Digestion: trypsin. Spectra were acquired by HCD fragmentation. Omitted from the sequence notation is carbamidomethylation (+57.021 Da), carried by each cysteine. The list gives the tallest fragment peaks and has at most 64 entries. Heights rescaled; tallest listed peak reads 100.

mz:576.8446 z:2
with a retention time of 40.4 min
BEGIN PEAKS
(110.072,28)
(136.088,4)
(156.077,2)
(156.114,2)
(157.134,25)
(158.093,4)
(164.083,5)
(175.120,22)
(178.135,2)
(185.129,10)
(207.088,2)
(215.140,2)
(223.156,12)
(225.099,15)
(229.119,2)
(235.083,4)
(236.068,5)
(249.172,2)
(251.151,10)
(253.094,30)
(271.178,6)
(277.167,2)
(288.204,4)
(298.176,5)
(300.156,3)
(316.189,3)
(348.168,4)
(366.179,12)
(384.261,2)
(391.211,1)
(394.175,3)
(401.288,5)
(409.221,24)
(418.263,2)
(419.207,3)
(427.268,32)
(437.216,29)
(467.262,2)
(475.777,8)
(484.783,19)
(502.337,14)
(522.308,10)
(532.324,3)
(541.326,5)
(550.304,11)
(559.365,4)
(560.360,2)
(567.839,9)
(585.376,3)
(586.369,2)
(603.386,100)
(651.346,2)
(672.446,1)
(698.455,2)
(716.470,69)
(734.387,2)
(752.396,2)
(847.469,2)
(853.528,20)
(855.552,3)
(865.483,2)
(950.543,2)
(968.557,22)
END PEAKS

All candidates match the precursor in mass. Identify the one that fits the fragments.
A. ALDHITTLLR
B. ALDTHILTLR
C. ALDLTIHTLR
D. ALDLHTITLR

A, sequence ALDHITTLLR.

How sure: confident
Assignments: {"110.072": "imm H", "157.134": "a(2)", "158.093": "y(1)-NH3", "175.120": "y(1)", "185.129": "b(2)", "215.140": "internal IT", "223.156": "internal HI-CO", "225.099": "internal DH-CO", "229.119": "internal LD", "251.151": "internal HI", "253.094": "internal DH", "271.178": "y(2)-NH3", "288.204": "y(2)", "298.176": "internal ITT-H2O", "300.156": "b(3)", "316.189": "internal ITT", "366.179": "internal LDH", "384.261": "y(3)-NH3", "401.288": "y(3)", "409.221": "a(4)", "418.263": "y(7)-H2O(2+)", "419.207": "b(4)-H2O", "427.268": "y(7)(2+)", "437.216": "b(4)", "475.777": "y(8)-H2O(2+)", "484.783": "y(8)(2+)", "502.337": "y(4)", "522.308": "a(5)", "532.324": "y(9)-H2O(2+)", "541.326": "y(9)(2+)", "550.304": "b(5)", "567.839": "precursor-H2O(2+)", "585.376": "y(5)-H2O", "603.386": "y(5)", "651.346": "b(6)", "698.455": "y(6)-H2O", "716.470": "y(6)", "734.387": "b(7)-H2O", "752.396": "b(7)", "847.469": "b(8)-H2O", "853.528": "y(7)", "865.483": "b(8)", "950.543": "y(8)-H2O", "968.557": "y(8)"}